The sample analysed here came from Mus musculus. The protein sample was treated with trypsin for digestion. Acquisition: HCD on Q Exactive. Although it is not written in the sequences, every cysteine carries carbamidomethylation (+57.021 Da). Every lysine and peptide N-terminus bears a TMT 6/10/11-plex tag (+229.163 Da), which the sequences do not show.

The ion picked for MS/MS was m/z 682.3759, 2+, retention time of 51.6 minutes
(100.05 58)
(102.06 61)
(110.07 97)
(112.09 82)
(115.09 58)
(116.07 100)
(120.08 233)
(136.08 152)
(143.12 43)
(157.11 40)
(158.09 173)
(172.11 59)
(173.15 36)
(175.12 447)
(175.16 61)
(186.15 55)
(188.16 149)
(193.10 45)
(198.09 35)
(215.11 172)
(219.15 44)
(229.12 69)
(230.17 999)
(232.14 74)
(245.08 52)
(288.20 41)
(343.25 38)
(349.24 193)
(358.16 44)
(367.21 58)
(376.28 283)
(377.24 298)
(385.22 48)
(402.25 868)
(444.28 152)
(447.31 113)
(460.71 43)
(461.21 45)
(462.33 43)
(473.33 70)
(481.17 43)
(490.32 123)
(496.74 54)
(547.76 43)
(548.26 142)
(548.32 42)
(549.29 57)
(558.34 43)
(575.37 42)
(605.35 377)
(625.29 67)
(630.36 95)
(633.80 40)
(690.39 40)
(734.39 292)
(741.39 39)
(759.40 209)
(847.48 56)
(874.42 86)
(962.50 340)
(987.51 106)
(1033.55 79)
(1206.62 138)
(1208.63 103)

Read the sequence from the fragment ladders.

For precursor m/z 682.3759 and charge 2+: neutral mass 1362.737 Da.

y ladder, read from the C-terminal end, beginning with water plus a proton (19.018):
y1 175.12: +156.10 = R
y2 232.14: +57.02 = G
y4 402.25: +170.11 = a gap that could be A + V, or G + L/I
y6 630.36: +228.11 = a gap that could be D + L/I, or E + V, or M + P
y7 759.40: +129.04 = E
y8 874.42: +115.02 = D
y9 987.51: +113.09 = L/I
Between the last y ion and the whole peptide (MH+): 376.23 = F with the terminal +229.16

From the N-terminus, the b series, with one proton (1.007) as its origin:
b1 377.24: +376.23 = F with the terminal +229.16
b2 490.32: +113.08 = L/I
b3 605.35: +115.03 = D
b4 734.39: +129.04 = E
b5 847.48: +113.09 = L/I
b6 962.50: +115.02 = D
b7 1033.55: +71.05 = A
Between the last b ion and the whole peptide (MH+ - H2O): 312.18 = a gap consistent with R + R

Between the cleavages of b 1033.55 and y 232.14, by the precursor mass: 99.06 = V

Match: FIDEIDAVGR, calculated mass 1362.735 Da. The mass differences alone cannot distinguish L from I.

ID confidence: 0.99
Assigned peaks: 102.06 imm E, 112.09 imm R-NH3, 120.08 imm F, 157.11 y(1)-H2O, 158.09 y(1)-NH3, 175.12 y(1), 215.11 y(2)-NH3, 229.12 ID internal, 230.17 tag ion, 232.14 y(2), 245.08 DE internal, 349.24 a(1), 358.16 IDE internal, 377.24 b(1), 385.22 y(4)-NH3, 402.25 y(4), 462.33 a(2), 490.32 b(2), 605.35 b(3), 630.36 y(6), 734.39 b(4), 741.39 y(7)-H2O, 759.40 y(7), 847.48 b(5), 874.42 y(8), 962.50 b(6), 987.51 y(9), 1033.55 b(7)